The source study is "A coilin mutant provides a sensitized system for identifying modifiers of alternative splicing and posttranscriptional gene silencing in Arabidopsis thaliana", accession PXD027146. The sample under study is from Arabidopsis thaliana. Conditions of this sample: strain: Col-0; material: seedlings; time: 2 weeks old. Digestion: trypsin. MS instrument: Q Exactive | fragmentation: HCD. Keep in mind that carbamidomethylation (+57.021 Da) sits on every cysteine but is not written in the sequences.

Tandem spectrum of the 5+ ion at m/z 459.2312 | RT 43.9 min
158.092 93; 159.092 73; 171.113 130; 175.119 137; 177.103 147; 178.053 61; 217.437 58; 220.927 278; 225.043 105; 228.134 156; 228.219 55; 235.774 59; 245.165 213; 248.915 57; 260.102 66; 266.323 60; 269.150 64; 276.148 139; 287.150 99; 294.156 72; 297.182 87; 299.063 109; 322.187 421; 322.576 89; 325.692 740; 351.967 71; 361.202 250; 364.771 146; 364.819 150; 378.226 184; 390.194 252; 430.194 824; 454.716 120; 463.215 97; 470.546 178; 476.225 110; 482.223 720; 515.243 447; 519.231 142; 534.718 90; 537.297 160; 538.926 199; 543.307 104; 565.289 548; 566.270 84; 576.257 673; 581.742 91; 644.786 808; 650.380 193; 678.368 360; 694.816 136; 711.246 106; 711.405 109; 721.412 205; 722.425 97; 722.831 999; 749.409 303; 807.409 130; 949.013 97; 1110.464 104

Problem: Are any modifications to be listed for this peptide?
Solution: No reportable modification.

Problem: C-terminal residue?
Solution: It is arginine (R).

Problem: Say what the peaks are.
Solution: y1 at 175.119; y2 at 322.187; y6++ at 390.194; y7++ at 454.716; y8++ at 519.231; y9++ at 576.257; y10++ at 644.786; y10+++ at 430.194; y11+++ at 463.215; y12++ at 722.831; y12+++ at 482.223; y13+++ at 515.243; y14+++ at 538.926; b3 at 361.202; b5 at 565.289; b6 at 678.368; b7 at 749.409; y1-NH3 at 158.092; a2 at 177.103; a6 at 650.380; a7 at 721.412; GL internal at 171.113; AVG internal at 228.134; GVH internal at 294.156

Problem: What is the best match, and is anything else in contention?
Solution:
  GFRFGLAVGVHNEEGRDEFR (confidence 99%)

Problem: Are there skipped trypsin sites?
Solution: The chain stayed uncut after R3 and R16, which makes 2.